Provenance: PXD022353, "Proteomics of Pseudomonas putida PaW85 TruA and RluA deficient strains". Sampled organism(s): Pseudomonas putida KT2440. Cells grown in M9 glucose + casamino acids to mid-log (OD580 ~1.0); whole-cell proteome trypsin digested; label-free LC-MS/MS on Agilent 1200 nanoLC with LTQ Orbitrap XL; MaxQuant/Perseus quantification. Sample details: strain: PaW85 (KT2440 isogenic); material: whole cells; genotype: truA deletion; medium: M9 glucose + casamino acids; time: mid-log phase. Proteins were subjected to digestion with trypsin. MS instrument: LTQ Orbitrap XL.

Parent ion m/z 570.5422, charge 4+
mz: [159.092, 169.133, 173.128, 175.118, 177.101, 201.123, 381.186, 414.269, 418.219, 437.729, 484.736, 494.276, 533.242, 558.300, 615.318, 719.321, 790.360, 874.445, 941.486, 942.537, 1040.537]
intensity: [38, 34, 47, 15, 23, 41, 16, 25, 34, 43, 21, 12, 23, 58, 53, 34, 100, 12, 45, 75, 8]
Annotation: y3 at 418.22; y4 at 533.24; y5 at 719.32; y6 at 790.36; b7²⁺ at 381.19; b8 at 874.45; b8²⁺ at 437.73; b9²⁺ at 494.28; b10²⁺ at 558.30; b11²⁺ at 615.32; immonium W at 159.09
Candidates:
1) SHTHGLQLLQNFIAWDGRW (99%)
Modifications: none
Elemental formula: C105H151N31O27
Calculated mass: 2278.1396 Da
Precursor mass error: +0.1 ppm
Species: Pseudomonas putida